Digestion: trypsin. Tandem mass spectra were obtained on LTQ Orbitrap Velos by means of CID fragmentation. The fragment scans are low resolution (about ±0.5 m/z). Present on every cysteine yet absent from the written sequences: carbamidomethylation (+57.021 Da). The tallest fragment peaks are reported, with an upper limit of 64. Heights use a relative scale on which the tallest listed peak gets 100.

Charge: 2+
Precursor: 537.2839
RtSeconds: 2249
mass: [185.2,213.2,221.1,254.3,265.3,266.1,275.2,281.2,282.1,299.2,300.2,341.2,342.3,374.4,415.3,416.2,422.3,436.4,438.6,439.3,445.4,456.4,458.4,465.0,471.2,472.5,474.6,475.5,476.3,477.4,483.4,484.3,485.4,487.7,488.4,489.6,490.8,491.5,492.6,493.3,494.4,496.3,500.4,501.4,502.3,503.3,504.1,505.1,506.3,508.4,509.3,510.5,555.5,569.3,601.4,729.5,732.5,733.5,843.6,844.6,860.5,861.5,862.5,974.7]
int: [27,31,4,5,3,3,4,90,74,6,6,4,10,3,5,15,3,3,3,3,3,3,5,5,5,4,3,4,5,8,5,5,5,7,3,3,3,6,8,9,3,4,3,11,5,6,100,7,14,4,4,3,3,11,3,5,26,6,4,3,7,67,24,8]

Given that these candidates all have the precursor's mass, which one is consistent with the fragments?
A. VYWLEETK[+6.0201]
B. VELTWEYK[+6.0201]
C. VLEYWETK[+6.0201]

Option C, VLEYWETK[+6.0201].

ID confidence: 0.98
Assignments:
254.3	y2+
569.3	y4+
732.5	y5+
861.5	y6+
974.7	y7+
213.2	b2+
342.3	b3+
843.6	y6-H2O+
185.2	a2+
733.5	y5+ iso1
862.5	y6+ iso1